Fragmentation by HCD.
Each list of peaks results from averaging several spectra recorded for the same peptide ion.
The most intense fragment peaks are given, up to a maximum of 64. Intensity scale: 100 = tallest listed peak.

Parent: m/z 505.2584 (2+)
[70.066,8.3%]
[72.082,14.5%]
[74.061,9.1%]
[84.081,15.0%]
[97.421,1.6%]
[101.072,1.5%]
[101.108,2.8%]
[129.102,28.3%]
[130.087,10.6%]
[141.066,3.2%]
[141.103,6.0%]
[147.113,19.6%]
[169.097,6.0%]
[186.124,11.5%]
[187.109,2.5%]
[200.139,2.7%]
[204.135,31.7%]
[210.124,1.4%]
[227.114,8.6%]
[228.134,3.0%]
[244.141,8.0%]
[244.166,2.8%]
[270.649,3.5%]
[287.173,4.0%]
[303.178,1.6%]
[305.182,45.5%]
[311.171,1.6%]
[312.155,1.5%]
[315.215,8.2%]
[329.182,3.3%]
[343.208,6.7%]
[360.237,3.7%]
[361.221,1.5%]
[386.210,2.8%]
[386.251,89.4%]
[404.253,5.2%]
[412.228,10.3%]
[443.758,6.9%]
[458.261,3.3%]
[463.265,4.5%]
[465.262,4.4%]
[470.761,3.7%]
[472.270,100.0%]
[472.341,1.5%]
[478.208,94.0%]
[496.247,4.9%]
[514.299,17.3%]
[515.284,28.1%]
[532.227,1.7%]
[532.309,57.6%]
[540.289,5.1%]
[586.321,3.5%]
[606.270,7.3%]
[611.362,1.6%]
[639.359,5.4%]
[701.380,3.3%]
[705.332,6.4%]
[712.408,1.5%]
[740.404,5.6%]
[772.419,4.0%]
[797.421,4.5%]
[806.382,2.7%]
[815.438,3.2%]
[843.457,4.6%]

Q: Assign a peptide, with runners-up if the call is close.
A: SRVC[Dioxidation]QVTGK
Estimated confidence: almost certain, 99%

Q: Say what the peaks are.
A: immonium V = 72.082 | immonium T = 74.061 | immonium K-NH3 = 84.081 | immonium Q = 101.072 | immonium K = 101.108 | y1-H2O = 129.102 | y1-NH3 = 130.087 | y1 = 147.113 | y2-H2O = 186.124 | y2-NH3 = 187.109 | internal-QV-CO = 200.139 | y2 = 204.135 | b2-NH3 = 227.114 | internal-QV = 228.134 | b2 = 244.141 | y3-H2O = 287.173 | y3 = 305.182 | internal-QVT-H2O = 311.171 | a3 = 315.215 | internal-QVT = 329.182 | b3 = 343.208 | internal-QVTG = 386.210 | y4 = 404.253 | b4 = 478.208 | y5-H2O = 514.299 | y5-NH3 = 515.284 | y5 = 532.309 | b5 = 606.270 | b6 = 705.332 | b7 = 806.382

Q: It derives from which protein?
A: Large ribosomal subunit protein bL28 (rpmB, P0A7M2), residues 2 to 10.